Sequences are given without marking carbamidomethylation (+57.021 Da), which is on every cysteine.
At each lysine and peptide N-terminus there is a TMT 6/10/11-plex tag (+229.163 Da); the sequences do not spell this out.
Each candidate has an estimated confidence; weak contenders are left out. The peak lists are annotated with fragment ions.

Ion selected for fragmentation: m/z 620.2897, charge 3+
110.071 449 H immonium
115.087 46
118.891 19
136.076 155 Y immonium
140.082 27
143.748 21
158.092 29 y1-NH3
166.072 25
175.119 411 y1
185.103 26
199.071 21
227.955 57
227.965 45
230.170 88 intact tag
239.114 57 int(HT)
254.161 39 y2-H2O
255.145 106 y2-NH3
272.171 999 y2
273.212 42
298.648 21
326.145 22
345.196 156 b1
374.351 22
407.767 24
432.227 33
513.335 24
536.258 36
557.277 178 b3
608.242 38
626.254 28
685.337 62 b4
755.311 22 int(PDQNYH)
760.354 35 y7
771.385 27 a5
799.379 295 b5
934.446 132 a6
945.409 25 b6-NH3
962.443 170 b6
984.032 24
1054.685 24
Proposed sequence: DPDQNYHTGNTDPR
Certainty: 0.99
Modifications: only the fixed ones | Chemical formula: C74[13C]4H116N23[15N]O29 | Calculated monoisotopic mass: 1857.8445 Da | Error: +1.5 ppm | Matched intensity: 85% | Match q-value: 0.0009 | From protein: Lactoylglutathione lyase (Glo1, A1Z6X6) | Residues: 106-119

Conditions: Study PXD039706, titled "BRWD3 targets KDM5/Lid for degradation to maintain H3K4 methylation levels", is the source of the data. Derived from Drosophila melanogaster. Digestion enzyme: trypsin. Instrument and fragmentation method: Orbitrap Fusion, HCD.